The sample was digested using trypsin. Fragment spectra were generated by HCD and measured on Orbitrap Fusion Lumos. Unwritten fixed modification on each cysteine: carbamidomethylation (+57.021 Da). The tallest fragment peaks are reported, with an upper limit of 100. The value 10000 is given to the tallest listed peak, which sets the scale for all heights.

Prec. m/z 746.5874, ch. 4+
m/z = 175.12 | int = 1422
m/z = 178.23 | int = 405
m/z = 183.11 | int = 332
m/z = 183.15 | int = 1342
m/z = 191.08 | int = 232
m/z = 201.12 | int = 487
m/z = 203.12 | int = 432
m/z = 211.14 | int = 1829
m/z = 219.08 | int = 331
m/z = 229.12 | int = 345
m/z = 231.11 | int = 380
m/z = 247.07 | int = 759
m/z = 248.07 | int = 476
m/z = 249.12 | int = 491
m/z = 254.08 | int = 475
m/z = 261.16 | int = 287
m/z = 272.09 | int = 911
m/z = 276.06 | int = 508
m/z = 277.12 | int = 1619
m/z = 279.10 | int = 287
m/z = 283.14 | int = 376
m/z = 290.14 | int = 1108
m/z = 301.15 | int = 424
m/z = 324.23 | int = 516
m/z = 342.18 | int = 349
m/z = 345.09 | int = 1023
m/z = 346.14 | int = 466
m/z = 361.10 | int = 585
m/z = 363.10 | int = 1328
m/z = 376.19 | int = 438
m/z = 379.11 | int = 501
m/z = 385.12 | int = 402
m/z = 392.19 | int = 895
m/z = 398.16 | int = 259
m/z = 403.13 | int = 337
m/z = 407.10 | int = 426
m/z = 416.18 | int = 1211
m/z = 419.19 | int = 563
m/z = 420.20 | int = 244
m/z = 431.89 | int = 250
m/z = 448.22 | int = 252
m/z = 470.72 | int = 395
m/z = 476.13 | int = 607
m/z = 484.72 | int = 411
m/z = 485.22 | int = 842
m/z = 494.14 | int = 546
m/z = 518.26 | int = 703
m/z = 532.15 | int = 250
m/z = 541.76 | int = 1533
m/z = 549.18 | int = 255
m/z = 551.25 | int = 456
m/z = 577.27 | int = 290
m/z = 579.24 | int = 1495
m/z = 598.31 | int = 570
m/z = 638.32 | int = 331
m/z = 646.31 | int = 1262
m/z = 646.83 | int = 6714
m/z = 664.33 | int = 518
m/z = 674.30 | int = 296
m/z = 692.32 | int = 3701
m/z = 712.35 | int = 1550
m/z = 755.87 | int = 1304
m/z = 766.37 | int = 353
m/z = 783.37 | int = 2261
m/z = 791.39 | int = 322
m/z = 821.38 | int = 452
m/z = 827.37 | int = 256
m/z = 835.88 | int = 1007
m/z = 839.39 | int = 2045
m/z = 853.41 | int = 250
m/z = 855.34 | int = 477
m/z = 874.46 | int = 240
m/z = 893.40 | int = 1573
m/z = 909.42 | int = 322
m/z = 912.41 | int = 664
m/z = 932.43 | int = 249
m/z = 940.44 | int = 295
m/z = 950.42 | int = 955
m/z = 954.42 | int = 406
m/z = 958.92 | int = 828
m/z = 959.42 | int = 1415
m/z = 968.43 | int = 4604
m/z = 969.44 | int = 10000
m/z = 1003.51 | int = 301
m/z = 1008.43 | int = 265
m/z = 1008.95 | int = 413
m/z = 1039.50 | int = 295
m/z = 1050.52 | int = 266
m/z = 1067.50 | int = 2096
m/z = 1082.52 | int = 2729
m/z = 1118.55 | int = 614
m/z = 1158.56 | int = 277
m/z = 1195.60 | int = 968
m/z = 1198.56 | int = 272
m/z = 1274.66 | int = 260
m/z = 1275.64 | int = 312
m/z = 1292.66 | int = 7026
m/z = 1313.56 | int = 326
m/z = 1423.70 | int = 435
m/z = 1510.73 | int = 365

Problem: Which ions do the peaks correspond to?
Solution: 175.12 [y1]; 290.14 [y2]; 419.19 [y3]; 518.26 [y4]; 646.31 [y5]; 783.37 [y6]; 392.19 [y6^2]; 912.41 [y7]; 969.44 [y8]; 485.22 [y8^2]; 1082.52 [y9]; 541.76 [y9^2]; 1195.60 [y10]; 598.31 [y10^2]; 1292.66 [y11]; 646.83 [y11^2]; 1423.70 [y12]; 712.35 [y12^2]; 1510.73 [y13]; 755.87 [y13^2]; 835.88 [y14^2]; 893.40 [y15^2]; 958.92 [y16^2]; 301.15 [b3]; 416.18 [b4]; 579.24 [b5]; 692.32 [b6]; 839.39 [b7]; 420.20 [b7^2]; 968.43 [b8]; 484.72 [b8^2]; 1067.50 [b9]; 1313.56 [b11]; 1275.64 [y11-NH3]; 638.32 [y11-NH3^2]; 827.37 [y14-NH3^2]; 283.14 [b3-H2O]; 398.16 [b4-H2O]; 821.38 [b7-H2O]; 950.42 [b8-H2O]; 551.25 [a5]; 664.33 [a6]; 940.44 [a8]; 1039.50 [a9]; 183.15 [internal-PL-CO]; 191.08 [internal-SM-CO]; 201.12 [internal-EV-CO]; 203.12 [internal-VM-CO]; 211.14 [internal-PL]; 219.08 [internal-SM]; 229.12 [internal-EV]; 231.11 [internal-VM]; 247.07 [internal-MD]; 248.07 [internal-CS]; 249.12 [internal-FE-CO]; 261.16 [internal-IF]; 276.06 [internal-DC]; 277.12 [internal-FE]; 279.10 [internal-DY]; 324.23 [internal-PLI]; 342.18 [internal-MPL]; 345.09 [internal-DCS-H2O]; 346.14 [internal-VMD]; 361.10 [internal-CSM-H2O]; 363.10 [internal-DCS]; 376.19 [internal-FEV]; 379.11 [internal-CSM]; 407.10 [internal-MDC]; 494.14 [internal-MDCS]; 959.42 [y16^2 13C]

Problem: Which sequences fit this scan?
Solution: DGKDYIFEVMDCSMPLIGEHQVEDR
Confidence: 0.99
Other contenders: none in contention

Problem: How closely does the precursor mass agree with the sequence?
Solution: Calculation gives m/z 746.5872, hence an error of +0.2 ppm.

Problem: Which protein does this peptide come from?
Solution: Synapsin-2 (Syn2, Q64332), residues 380 to 404.

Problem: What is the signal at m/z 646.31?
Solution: m/z 646.31 is due to y5, that is, the last 5 residues (QVEDR), charge 1+.